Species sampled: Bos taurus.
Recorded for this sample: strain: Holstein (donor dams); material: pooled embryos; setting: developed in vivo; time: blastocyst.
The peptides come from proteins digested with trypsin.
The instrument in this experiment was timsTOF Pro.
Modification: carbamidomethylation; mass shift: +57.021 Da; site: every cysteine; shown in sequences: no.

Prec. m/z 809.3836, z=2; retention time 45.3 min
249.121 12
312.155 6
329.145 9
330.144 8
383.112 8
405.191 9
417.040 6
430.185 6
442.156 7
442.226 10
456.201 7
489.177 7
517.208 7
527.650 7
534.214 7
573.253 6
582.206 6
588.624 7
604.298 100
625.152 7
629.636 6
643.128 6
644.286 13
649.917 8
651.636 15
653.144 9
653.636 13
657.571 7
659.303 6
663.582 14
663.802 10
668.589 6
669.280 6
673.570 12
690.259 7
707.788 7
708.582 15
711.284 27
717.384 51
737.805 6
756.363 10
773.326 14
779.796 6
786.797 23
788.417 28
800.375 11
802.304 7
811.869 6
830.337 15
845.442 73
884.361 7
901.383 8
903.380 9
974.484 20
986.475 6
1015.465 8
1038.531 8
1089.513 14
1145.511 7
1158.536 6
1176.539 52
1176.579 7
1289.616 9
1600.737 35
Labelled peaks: 604.30: y5, 717.38: y6 +I, 788.42: y7 +A, 845.44: y8 +G, 974.48: y9 +E, 1089.51: y10 +D, 1176.54: y11 +S, 1289.62: y12 +L, 329.15: b3 +VDN, 442.23: b4 +L, 644.29: b6 +SD, 773.33: b7 +E, 830.34: b8 +G, 901.38: b9 +A, 1158.54: y11-H2O, 884.36: b9-NH3, 800.38: prec-H2O++
Rank 1: VDNLSDEGAISINDR
Confidence: 99%
Alternatives: n/a
Modifications: none; Theoretical neutral mass: 1616.7642 Da; Mass error: -7.1 ppm; Explained intensity: 50%; Protein match: Protein transport protein Sec24A (SEC24A, A6QNT8); Species: Bos taurus; Observed mass: 1616.753 Da